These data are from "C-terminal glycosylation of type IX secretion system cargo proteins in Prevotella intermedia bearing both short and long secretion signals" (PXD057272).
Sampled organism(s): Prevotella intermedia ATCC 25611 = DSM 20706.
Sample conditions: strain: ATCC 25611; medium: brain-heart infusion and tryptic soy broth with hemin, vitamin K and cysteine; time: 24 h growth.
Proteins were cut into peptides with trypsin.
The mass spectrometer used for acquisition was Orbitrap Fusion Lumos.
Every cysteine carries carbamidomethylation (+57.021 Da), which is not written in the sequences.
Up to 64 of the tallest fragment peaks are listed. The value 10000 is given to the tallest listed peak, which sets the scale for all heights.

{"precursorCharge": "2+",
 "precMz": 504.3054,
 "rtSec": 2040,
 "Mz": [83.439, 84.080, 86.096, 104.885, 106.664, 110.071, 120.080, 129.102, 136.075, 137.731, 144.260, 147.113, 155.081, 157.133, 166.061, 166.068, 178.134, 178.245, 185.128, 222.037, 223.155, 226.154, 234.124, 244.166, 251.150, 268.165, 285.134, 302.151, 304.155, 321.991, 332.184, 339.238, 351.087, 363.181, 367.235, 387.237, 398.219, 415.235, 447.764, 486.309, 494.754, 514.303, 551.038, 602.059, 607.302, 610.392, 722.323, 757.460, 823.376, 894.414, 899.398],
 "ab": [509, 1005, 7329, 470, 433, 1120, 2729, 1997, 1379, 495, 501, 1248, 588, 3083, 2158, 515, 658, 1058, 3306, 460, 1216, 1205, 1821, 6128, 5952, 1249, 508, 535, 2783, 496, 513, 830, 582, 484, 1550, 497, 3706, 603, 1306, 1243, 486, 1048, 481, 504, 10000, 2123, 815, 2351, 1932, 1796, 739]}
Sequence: LHFPGIVPK [very strong, 99%]
Monoisotopic mass: 1006.5964 Da
Mass error: -0.1 ppm
Intensity explained: 51%
Bond coverage: 5 of 8
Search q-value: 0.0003
Observed mass: 1006.596 Da
Residues the ladder does not order: P4-V7
Matched peaks: 84.080 immonium K-NH3, 86.096 immonium L/I, 110.071 immonium H, 120.080 immonium F, 129.102 y1-H2O, 147.113 y1, 155.081 internal-PG, 223.155 a2, 226.154 y2-H2O, 244.166 y2, 251.150 b2, 268.165 internal-PGI, 285.134 internal-HF, 302.151 internal-FPG, 367.235 internal-PGIV, 398.219 b3, 415.235 internal-FPGI, 447.764 y8++, 610.392 y6, 757.460 y7
Likely co-fragmented peptide: IATDPFMGR (2+), giving 185.128 b2, 363.181 y3, 607.302 y5, 823.376 y7, 894.414 y8